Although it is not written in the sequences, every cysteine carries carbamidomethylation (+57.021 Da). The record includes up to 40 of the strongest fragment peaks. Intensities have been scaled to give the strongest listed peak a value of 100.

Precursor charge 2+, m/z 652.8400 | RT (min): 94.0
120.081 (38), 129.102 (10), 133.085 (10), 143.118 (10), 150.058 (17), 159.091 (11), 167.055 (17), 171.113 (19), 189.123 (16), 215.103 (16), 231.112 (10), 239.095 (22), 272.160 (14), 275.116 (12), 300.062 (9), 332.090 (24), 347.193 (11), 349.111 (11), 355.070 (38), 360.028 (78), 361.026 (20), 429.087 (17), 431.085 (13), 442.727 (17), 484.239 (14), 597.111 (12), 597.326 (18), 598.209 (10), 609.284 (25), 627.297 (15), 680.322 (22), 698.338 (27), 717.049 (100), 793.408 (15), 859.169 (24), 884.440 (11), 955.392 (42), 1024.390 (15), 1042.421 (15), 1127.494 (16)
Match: (ac)-ATPDSLALFTGLG (confidence 0.90)
Mods: acetylation on the N-terminus; Formula: C59H93N13O20; Calculated monoisotopic mass: 1303.6660 Da; Precursor mass error: -0.4 ppm; Share of listed intensity explained: 30%; Bonds covered: 5 of 12; Protein match: Glutamine--tRNA ligase (Qars1, Q8BML9); Position in protein: 2-14; Taxon: Mus musculus; Neutral mass: 1303.665 Da; Order taken from the database: A1-T2, P3-L6, L8-F9, T10-G11, L12-G13
Ion assignments: imm(F) = 120.081 | y_2-H2O = 171.113 | y_2 = 189.123 | b_2 = 215.103 | internal SLA = 272.160 | y_4 = 347.193 | internal PDSLA = 484.239 | internal PDSLAL = 597.326 | b_6-H2O = 609.284 | b_6 = 627.297 | b_7-H2O = 680.322 | b_7 = 698.338 | b_8-H2O = 793.408

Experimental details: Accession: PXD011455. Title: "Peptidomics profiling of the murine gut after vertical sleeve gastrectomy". The sample was prepared from Mus musculus. The spectra come from peptides that were not subjected to protease digestion. Recorded on Q Exactive.